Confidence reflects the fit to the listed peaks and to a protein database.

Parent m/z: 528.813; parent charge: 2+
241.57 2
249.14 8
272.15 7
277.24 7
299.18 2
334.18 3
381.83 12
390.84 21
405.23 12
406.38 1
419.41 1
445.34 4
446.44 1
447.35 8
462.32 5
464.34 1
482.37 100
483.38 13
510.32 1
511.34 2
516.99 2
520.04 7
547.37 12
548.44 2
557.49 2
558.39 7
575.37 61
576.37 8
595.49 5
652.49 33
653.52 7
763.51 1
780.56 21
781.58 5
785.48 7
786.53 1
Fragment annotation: 272.15 y2, 482.37 y4, 595.49 y5, 652.49 y6, 780.56 y7, 390.84 y7^2, 447.35 y8^2, 277.24 b2, 405.23 b3, 462.32 b4, 575.37 b5, 785.48 b7, 445.34 b4-NH3, 558.39 b5-NH3, 249.14 a2, 547.37 a5, 520.04 precursor-H2O^2, 406.38 b3+i, 446.44 b4-NH3+i, 483.38 y4+i, 576.37 b5+i, 653.52 y6+i, 781.58 y7+i, 786.53 b7+i
Sequences that fit:
1) YLQGIPIPR | 99%
PTMs: none
Chemical formula: C50H81N13O12
Matched intensity: 92%
Backbone bonds with an ion: 6 of 8
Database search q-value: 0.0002
Observed mass: 1055.611 Da
Order not fixed by the main ion series: P6-I7, P8-R9

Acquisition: The sample: run type: fraction series; organism: Methanosaeta and Candidatus Velamenicoccus archaeovorus (enrichment culture); material: cells; medium: methanogenic medium with limonene as carbon source; extract: 10 000 S pellet (10kS cells); fraction: gel slice 01. Proteolysis was carried out with trypsin. Acquisition details: instrument LTQ Orbitrap Velos, fragmentation CID. MS2 resolution: low (0.5 m/z tolerance).